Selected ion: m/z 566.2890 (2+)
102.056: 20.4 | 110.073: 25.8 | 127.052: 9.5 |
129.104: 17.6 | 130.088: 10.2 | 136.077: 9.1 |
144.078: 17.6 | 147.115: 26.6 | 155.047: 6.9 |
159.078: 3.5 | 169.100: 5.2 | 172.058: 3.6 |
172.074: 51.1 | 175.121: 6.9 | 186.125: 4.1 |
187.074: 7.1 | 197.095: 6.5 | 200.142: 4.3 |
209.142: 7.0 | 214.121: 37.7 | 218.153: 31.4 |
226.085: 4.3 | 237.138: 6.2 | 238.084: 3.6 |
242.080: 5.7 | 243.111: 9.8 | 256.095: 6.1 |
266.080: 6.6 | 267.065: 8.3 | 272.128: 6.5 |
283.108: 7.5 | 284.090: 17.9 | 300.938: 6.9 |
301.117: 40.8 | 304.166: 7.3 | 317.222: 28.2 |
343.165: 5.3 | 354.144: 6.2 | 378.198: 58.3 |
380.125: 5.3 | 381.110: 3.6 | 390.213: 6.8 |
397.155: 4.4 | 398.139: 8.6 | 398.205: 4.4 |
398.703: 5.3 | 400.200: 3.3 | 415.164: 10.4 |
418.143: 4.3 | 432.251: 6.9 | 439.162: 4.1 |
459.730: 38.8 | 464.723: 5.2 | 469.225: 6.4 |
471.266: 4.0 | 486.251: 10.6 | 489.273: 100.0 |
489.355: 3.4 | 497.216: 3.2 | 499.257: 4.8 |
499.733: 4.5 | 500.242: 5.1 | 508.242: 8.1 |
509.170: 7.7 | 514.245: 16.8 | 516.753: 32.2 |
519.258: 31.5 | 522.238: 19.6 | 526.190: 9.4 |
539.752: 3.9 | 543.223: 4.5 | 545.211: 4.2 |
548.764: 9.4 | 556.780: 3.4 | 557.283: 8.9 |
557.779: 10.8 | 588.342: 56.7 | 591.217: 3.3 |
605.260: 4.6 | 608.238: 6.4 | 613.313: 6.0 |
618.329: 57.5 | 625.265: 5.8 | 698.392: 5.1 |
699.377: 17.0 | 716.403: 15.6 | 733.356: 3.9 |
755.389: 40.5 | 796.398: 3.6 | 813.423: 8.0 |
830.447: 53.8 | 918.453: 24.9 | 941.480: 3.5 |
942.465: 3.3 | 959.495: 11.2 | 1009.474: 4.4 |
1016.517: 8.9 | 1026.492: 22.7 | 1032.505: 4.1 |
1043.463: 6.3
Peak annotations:
ion	m/z
y1+	175.121
y3+	390.213
y4+	519.258
y5+	618.329
y6+	755.389
y6++	378.198
y7+	918.453
y7++	459.730
y8+	1032.505
y8++	516.753
b2+	214.121
b4+	514.245
b5+	613.313
y8-NH3++	508.242
b2-NH3+	197.095
b4-NH3+	497.216
a2+	186.125
a4+	486.251
prec-H2O++	557.283
prec-NH3++	557.779
internal VEN	343.165
internal YHV	400.200
immonium E	102.056
immonium H	110.073
immonium Y	136.077
Matches: {"VNYHVENTR": "98%"}
Mods: none | Chemical formula: C48H74N16O16 | Precursor mass error: +14.6 ppm | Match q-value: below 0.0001 | Source protein: DNA-directed RNA polymerase subunit alpha (rpoA, A0AB35G077) | Residues: 176-184 | Taxon: Leuconostoc gelidum | Measured neutral mass: 1130.563 Da | Order taken from the database: N7-T8
Likely interfering peptide: NGENQVGDVAK [z=2] - y1+ 147.115, b2+ 172.074, y2+ 218.153, b3+ 301.117, y3+ 317.222, b4+ 415.164, y4+ 432.251, y5+ 489.273, b5+ 543.223, y6+ 588.342, y7+ 716.403, y8+ 830.447, y9+ 959.495, y10+ 1016.517

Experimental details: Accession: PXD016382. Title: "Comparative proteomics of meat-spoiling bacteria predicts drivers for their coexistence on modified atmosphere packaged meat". Conditions of this sample: material: bacterial cells; medium: meat simulation medium; time: exponential growth phase. Digestion of the proteins employed trypsin. Acquisition: HCD on Q Exactive HF-X.